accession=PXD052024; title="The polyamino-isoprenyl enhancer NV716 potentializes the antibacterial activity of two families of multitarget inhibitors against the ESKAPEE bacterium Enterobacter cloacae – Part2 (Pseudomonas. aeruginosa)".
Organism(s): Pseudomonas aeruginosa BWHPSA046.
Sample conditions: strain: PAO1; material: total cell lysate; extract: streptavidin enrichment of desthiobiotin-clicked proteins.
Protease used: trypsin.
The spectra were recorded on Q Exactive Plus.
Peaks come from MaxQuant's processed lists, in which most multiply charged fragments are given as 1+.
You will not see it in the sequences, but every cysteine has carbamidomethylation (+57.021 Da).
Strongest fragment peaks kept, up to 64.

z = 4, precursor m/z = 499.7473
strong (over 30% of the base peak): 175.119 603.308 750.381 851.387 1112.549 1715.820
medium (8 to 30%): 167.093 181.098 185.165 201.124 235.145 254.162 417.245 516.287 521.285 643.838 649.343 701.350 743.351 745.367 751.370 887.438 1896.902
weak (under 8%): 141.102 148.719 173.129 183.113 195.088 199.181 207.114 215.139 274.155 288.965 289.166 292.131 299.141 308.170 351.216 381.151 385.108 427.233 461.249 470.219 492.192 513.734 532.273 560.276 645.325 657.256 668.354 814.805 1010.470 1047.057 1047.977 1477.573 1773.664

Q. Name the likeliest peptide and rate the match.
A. VYQENHIPGAHFADLER
Conf.: very strong, 99%

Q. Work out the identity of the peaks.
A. 175.119: y1+, 235.145: a2+, 292.131: YQ internal, 381.151: ENH internal, 417.245: y3+, 532.273: y4+, 603.308: y5+, 750.381: y6+, 887.438: y7+, 1112.549: y10+, 1715.820: y15-H2O+, 1896.902: y16+

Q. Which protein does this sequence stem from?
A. Probable 3-mercaptopyruvate sulfurtransferase (sseA, Q9I452), residues 39 to 55.